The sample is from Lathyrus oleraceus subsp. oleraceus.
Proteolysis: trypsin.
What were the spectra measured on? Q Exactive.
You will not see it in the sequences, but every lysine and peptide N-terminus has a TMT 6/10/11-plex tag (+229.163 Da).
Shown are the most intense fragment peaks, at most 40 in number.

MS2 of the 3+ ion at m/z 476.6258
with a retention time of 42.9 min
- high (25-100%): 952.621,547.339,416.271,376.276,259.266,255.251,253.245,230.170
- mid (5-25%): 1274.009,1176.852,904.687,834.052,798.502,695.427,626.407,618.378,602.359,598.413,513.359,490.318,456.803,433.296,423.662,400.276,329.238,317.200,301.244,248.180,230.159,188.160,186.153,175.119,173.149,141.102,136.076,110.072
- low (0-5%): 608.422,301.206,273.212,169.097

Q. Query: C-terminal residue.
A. K, that is, lysine.

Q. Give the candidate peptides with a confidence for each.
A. VSPLSPAGNK (99%)

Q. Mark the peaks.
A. tag ion (230.170), a(1) (301.244), b(1) (329.238), y(1) (376.276), b(2) (416.271), y(2) (490.318), y(3) (547.339), a(4) (598.413), y(4) (618.378), b(4) (626.407), b(5)-18 (695.427)

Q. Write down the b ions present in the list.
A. b1, b2 and b4.

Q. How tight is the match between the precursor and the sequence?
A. Computed m/z 476.6256, giving +0.4 ppm error.